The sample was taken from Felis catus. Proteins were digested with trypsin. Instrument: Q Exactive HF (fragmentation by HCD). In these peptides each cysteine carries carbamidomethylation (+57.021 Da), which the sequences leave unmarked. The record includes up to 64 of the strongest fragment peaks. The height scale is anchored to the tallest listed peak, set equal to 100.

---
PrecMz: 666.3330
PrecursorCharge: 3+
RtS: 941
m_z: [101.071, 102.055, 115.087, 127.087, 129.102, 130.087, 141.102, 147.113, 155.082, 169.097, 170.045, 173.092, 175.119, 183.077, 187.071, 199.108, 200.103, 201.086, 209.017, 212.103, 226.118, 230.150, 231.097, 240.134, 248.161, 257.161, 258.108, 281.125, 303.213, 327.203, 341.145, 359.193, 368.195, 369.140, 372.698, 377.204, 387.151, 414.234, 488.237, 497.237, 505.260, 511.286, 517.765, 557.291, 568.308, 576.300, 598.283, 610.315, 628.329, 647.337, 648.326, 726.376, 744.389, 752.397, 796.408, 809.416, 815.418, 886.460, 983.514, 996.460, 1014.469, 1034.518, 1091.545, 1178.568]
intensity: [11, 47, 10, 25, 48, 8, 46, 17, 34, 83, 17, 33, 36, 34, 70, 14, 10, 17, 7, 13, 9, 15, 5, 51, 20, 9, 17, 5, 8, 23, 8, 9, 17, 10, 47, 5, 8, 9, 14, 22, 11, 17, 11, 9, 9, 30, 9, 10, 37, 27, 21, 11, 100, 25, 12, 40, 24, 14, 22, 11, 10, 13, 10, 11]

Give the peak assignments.
101.071 -> immonium Q, 102.055 -> a1, 129.102 -> y1-H2O, 130.087 -> y1-NH3, 141.102 -> int AP-CO, 147.113 -> y1, 169.097 -> int AP, 173.092 -> a2, 183.077 -> b2-H2O, 187.071 -> int GE, 199.108 -> int PT, 200.103 -> int AQ, 201.086 -> b2, 230.150 -> y2-H2O, 231.097 -> int TE, 240.134 -> int APA, 248.161 -> y2, 258.108 -> b3, 327.203 -> int PTK, 359.193 -> y3-H2O, 368.195 -> int PAAQ, 369.140 -> b4-H2O, 372.698 -> y7²⁺, 377.204 -> y3, 387.151 -> b4, 488.237 -> y4-NH3, 497.237 -> int PAAQE, 505.260 -> y4, 557.291 -> int PTKTE, 576.300 -> y5, 598.283 -> int PAAQET, 628.329 -> int PTKTEA, 647.337 -> y6, 726.376 -> y7-H2O, 744.389 -> y7, 815.418 -> y8, 886.460 -> y9, 983.514 -> y10, 996.460 -> b10-H2O, 1014.469 -> b10

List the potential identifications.
EAGEPTKTEAPAAPAAQETK
Posterior probability: 99%
Lower-ranked matches: none found